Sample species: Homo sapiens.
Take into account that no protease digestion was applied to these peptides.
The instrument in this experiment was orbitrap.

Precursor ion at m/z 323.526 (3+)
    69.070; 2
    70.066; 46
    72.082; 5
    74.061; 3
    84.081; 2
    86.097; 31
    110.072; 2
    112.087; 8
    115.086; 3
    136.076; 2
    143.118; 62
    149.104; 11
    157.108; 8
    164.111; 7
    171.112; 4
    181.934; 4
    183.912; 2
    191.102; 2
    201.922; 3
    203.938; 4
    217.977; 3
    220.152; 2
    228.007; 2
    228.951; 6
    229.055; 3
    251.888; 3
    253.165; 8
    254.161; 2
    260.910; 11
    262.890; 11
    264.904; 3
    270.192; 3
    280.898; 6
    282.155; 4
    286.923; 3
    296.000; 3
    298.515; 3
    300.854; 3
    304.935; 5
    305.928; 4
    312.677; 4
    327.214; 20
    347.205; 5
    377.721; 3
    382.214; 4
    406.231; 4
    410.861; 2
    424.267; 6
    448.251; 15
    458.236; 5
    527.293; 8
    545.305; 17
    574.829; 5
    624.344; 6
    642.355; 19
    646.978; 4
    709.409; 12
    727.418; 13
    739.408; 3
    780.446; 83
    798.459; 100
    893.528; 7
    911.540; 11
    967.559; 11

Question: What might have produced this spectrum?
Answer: GIRPPTRTA, 0.99

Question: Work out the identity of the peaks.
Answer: 191.102 = y2 | 347.205 = y3 | 448.251 = y4 | 545.305 = y5 | 642.355 = y6 | 798.459 = y7 | 911.540 = y8 | 171.112 = b2 | 327.214 = b3 | 164.111 = b3++ | 424.267 = b4 | 527.293 = y5-H2O | 624.344 = y6-H2O | 312.677 = y6-H2O++ | 780.446 = y7-H2O | 893.528 = y8-H2O | 143.118 = a2 | 254.161 = internal RP | 270.192 = internal IR | 70.066 = imm(P) | 74.061 = imm(T) | 86.097 = imm(L/I) | 112.087 = imm(R-NH3)

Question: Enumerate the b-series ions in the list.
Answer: b2, b3 and b4.

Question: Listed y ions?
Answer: y2, y3, y4, y5, y6, y7 and y8.

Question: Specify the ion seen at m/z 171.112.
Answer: The ion observed at m/z 171.112 is b2. It represents the first 2 residues (GI), charge 1+.

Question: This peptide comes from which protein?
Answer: E3 ubiquitin-protein ligase HUWE1 (HUWE1, Q7Z6Z7), residues 2990 to 2998.